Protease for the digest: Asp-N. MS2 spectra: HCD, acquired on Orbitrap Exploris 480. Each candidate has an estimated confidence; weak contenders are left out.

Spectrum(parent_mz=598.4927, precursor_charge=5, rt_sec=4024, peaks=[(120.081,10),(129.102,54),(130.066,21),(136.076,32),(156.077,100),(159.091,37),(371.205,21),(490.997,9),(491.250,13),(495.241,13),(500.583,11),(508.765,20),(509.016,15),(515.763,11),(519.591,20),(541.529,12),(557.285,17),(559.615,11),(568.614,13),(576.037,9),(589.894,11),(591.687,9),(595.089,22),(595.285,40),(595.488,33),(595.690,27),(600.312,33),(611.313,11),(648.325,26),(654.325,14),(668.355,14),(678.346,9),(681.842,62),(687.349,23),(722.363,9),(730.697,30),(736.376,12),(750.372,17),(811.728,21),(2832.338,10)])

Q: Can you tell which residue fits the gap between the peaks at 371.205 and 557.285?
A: Subtraction gives 186.080, which matches the residue mass of tryptophan (W) (186.079).

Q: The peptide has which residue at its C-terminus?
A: Histidine, written H.

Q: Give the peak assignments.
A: 120.081 imm(F), 136.076 imm(Y), 156.077 y1, 159.091 imm(W), 371.205 y3, 495.241 b9++, 500.583 b13+++, 519.591 b14+++, 557.285 y4, 568.614 b15+++, 595.089 precursor-NH3^5, 595.285 precursor-NH3^5 M+1, 595.488 precursor-NH3^5 M+2, 595.690 precursor-NH3^5 M+3, 600.312 b11++, 611.313 b16+++, 654.325 b17+++, 681.842 b12++, 687.349 b18+++, 750.372 b13++

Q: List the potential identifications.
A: {"DSNSRRATTPLYHGFKEVEENWSKH": "99%"}

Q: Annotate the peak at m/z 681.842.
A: The signal at m/z 681.842 corresponds to b12++, namely the first 12 residues (DSNSRRATTPLY), charge 2+.

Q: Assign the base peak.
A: The peak at m/z 156.077 is the ion y1, which here means the last residue (H), charge 1+.

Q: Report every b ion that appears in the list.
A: b9, b11, b12, b13, b14, b15, b16, b17 and b18.